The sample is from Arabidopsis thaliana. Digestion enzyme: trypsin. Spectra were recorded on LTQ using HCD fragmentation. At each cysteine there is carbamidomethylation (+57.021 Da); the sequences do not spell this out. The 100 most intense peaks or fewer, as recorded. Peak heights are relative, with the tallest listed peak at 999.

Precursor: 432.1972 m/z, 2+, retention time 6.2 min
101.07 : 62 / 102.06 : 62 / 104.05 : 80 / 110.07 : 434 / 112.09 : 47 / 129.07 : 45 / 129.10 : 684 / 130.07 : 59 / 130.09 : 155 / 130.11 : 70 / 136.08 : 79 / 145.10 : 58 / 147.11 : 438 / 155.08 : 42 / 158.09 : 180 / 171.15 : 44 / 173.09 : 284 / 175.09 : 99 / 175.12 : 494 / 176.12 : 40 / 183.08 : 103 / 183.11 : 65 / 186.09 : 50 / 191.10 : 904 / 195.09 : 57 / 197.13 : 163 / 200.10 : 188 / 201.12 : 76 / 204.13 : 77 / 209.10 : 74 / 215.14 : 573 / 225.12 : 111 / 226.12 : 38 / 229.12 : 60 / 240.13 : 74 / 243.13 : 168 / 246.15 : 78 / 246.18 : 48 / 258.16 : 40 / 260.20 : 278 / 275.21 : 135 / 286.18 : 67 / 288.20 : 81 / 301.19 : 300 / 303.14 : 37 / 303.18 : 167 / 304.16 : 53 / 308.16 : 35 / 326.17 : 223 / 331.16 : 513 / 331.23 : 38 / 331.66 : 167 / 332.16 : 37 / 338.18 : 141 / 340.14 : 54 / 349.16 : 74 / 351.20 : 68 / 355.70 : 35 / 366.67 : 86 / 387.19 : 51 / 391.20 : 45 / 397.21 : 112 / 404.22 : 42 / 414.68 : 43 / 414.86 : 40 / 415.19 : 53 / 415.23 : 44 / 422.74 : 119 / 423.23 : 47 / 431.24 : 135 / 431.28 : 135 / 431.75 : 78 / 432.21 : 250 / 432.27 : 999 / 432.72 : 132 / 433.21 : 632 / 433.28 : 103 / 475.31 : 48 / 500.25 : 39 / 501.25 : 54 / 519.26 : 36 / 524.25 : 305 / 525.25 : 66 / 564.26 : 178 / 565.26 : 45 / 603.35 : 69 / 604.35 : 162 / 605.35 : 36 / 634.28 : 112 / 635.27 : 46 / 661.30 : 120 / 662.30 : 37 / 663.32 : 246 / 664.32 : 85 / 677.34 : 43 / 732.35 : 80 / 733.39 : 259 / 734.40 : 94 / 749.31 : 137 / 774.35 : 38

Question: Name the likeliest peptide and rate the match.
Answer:
  MAHGEYR, 0.98

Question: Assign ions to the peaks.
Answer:
331.16,y5 2+
175.12,y1
110.07,imm. H
524.25,y4
158.09,y1-NH3
331.66,y5 2+ M+1
338.18,y2
661.30,y5
175.09,a2
366.67,y6 2+
104.05,imm. M
136.08,imm. Y
525.25,y4 M+1
102.06,imm. E
340.14,b3
112.09,imm. R-NH3
176.12,y1 M+1
662.30,y5 M+1
332.16,y5 2+ M+2

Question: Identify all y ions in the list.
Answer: y1, y2, y4, y5 and y6.

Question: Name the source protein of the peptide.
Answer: Probable pectinesterase 48 (PME48, Q9LY19), residues 98 to 104 (shared; other genes: 1).

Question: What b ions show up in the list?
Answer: b3.